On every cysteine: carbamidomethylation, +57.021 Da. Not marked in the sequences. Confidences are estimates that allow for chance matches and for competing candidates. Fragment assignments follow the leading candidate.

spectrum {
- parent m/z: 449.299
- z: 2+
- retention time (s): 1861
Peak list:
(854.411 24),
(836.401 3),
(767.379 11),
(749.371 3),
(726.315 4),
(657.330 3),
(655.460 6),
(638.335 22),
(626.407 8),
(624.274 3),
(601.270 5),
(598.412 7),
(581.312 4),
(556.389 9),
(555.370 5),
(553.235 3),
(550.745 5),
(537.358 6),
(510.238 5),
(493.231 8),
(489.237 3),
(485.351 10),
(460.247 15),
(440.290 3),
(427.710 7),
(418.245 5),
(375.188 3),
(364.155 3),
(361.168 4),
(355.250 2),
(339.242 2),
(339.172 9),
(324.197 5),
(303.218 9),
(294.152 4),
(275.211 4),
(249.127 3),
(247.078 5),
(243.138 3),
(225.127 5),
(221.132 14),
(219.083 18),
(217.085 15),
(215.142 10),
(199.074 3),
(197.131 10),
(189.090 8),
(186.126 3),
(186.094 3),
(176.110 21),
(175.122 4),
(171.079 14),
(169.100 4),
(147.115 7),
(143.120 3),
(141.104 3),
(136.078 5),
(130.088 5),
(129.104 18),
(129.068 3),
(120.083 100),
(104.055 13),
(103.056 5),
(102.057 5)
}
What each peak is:
147.12	y1
275.21	y2
485.35	y4
556.39	y5
655.46	y6
243.14	b2
129.10	y1-H2O
130.09	y1-NH3
225.13	b2-H2O
324.20	b3-H2O
102.06	a1
215.14	a2
440.29	parent-H2O(2+)
Hits:
- ELVAPIKK: 0.90
Mods: none; Chemical formula: C42H76N10O11; Calculated mass: 896.5695 Da; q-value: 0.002; Precursor neutral mass: 896.583 Da
Further peaks fit a co-eluting peptide: FTDMSEGYDRK (3+, m/z 450.21): b2 249.13, y2 303.22, b3 364.16, y3 418.25, y4 581.31, y5 638.34, y6 767.38, y7 854.41

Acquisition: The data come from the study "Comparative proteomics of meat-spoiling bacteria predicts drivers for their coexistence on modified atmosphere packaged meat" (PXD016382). Peptides were produced with trypsin as the protease. Which instrument and fragmentation? Q Exactive HF-X and HCD.